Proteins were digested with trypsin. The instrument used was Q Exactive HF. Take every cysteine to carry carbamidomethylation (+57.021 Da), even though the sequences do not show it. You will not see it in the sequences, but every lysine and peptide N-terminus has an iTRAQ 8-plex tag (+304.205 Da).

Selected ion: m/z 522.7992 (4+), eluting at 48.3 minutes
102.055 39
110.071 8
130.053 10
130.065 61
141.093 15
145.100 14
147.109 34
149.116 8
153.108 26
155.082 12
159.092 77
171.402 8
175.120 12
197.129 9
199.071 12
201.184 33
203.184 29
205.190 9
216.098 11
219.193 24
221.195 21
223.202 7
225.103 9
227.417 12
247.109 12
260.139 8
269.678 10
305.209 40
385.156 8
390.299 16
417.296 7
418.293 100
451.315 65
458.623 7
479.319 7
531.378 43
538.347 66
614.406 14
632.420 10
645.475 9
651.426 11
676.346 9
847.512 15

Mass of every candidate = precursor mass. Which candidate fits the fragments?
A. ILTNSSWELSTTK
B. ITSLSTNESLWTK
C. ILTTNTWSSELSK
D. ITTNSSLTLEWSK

C, that is, ILTTNTWSSELSK.

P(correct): 0.99
Peak assignments: b1 418.293 | imm. W 159.092 | y2 538.347 | y1 451.315 | b2 531.378 | tag ion 305.209 | imm. E 102.055 | a1 390.299 | b5 847.512 | b3-18 614.406 | y3 651.426 | TN internal 216.098 | y2(2+) 269.678 | b3 632.420